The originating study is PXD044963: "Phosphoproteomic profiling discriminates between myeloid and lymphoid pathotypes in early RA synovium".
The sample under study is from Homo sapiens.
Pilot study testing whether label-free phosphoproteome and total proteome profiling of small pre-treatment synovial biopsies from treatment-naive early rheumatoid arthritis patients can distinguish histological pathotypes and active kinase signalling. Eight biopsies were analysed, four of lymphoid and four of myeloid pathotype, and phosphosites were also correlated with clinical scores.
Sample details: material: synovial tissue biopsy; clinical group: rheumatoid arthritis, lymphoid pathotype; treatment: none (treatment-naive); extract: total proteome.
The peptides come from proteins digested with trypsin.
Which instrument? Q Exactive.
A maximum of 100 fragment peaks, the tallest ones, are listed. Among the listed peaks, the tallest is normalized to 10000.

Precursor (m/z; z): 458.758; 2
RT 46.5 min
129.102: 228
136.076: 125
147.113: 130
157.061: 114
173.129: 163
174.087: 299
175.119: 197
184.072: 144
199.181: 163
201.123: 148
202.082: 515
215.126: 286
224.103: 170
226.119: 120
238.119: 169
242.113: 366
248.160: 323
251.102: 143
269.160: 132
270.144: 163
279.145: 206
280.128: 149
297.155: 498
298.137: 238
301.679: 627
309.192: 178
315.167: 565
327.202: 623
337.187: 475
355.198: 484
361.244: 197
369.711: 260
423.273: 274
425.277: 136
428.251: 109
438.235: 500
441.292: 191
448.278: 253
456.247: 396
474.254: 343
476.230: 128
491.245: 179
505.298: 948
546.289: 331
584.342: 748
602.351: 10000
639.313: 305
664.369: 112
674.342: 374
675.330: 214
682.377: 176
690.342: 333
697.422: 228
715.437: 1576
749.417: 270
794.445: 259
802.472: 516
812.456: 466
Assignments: y1-H2O+ at 129.102, y1+ at 147.113, int SL-CO at 173.129, a2+ at 174.087, b2-H2O+ at 184.072, int SL at 201.123, b2+ at 202.082, int PGS-H2O at 224.103, int PGS at 242.113, y2+ at 248.160, b3-H2O+ at 297.155, b3-NH3+ at 298.137, y6++ at 301.679, b3+ at 315.167, int SLPG at 355.198, y3+ at 361.244, y4+ at 448.278, int PGSIT at 456.247, y5+ at 505.298, y6-H2O+ at 584.342, y6+ at 602.351, y7-H2O+ at 697.422, y7+ at 715.437, y8+ at 802.472
Likeliest peptide: NSLPGSITK (very high, 99%)
Mods: none
Calculated monoisotopic mass: 915.5025 Da
Explained intensity: 71%
Cleavages seen: 8 of 8
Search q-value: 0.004
From protein: Complement C3 (C3, P01024)
Measured neutral mass: 915.501 Da
Peptide ends: one end was not made by the enzyme
Order not fixed by the main ion series: none